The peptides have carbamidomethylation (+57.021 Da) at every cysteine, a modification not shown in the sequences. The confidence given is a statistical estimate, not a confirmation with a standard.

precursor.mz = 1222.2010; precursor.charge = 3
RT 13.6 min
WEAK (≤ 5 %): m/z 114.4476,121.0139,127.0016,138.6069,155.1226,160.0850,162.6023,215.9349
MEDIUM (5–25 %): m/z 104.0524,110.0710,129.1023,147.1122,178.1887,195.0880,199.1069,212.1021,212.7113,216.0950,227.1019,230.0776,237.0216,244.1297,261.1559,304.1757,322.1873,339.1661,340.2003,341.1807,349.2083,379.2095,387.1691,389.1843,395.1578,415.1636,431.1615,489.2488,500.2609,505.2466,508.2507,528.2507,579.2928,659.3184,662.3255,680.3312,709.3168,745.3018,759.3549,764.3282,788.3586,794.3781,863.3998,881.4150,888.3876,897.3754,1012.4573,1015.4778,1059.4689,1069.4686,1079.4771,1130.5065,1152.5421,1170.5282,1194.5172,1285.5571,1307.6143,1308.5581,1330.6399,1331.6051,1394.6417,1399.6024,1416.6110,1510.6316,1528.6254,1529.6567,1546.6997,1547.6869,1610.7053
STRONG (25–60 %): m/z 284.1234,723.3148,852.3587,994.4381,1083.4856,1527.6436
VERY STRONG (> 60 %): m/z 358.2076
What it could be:
- ALHGEATNSMASDNQPEGMISESLDNLESM(+15.99)MPNK: moderate
- ALHGEATNSMASDNQPEGMISESLDNLESMM(+15.99)PNK: very low
Neutral mass: 3663.581 Da
Peak annotations for the first candidate: {"147.1122": "y1", "261.1559": "y2", "358.2076": "y3", "489.2488": "y4", "723.3148": "y6", "852.3587": "y7", "1079.4771": "y9", "1194.5172": "y10", "1307.6143": "y11", "1394.6417": "y12", "1610.7053": "y14", "1069.4686": "y19++", "322.1873": "b3", "379.2095": "b4", "508.2507": "b5", "579.2928": "b6", "680.3312": "b7", "794.3781": "b8", "881.4150": "b9", "1012.4573": "b10", "1083.4856": "b11", "1170.5282": "b12", "1285.5571": "b13", "1399.6024": "b14", "1527.6436": "b15", "764.3282": "b15++", "129.1023": "y1-H2O", "244.1297": "y2-NH3", "340.2003": "y3-H2O", "341.1807": "y3-NH3", "659.3184": "y6-CH4SO", "788.3586": "y7-CH4SO", "1546.6997": "y14-CH4SO", "304.1757": "b3-H2O", "662.3255": "b7-H2O", "389.1843": "b8-NH3++", "863.3998": "b9-H2O", "994.4381": "b10-H2O", "1510.6316": "b15-NH3", "897.3754": "b18-NH3++", "195.0880": "int. HG", "199.1069": "int. PE-CO", "212.1021": "int. PN", "227.1019": "int. PE", "230.0776": "int. DN", "284.1234": "int. PEG", "415.1636": "int. PEGM", "528.2507": "int. PEGMI", "104.0524": "immonium M", "110.0710": "immonium H"}

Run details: Recorded for this sample: material: cells. Protein cleavage by trypsin. Acquired on Orbitrap Fusion Lumos.